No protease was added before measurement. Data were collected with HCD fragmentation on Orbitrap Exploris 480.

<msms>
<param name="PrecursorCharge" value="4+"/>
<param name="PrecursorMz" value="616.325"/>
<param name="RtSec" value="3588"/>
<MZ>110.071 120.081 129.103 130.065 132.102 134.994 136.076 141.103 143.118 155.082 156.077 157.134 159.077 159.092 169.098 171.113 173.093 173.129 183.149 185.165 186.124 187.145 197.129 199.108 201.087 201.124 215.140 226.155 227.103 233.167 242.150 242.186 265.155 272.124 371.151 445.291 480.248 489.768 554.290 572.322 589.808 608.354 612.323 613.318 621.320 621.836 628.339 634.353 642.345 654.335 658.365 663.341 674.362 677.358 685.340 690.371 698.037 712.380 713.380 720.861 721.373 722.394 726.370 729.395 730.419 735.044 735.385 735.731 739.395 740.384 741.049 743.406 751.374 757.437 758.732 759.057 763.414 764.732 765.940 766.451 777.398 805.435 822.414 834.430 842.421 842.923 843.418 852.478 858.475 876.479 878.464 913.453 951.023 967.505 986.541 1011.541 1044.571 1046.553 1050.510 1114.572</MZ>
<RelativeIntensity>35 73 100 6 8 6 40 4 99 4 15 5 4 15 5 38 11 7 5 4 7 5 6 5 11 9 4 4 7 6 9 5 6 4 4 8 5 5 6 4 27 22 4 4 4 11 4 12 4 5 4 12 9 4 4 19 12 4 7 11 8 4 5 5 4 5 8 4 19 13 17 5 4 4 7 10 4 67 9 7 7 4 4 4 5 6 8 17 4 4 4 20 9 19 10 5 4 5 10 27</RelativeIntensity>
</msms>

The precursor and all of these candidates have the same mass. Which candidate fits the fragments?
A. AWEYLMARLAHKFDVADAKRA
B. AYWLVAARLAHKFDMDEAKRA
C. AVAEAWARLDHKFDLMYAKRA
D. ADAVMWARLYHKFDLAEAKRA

C, peptide AVAEAWARLDHKFDLMYAKRA. Matched b and y ions per candidate: 3 for A, 3 for B, 15 for C and 2 for D.

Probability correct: 0.99
Ion assignments:
445.29: y4
608.35: y5
739.40: y6
852.48: y7
967.51: y8
1114.57: y9
621.84: y10^2
690.37: y11^2
674.36: y16^3
1046.55: y17^2
698.04: y17^3
741.05: y18^3
764.73: y19^3
171.11: b2
242.15: b3
143.12: a2
173.09: int. AE-CO
201.09: int. AE
272.12: int. AEA
110.07: imm. H
120.08: imm. F
136.08: imm. Y
159.09: imm. W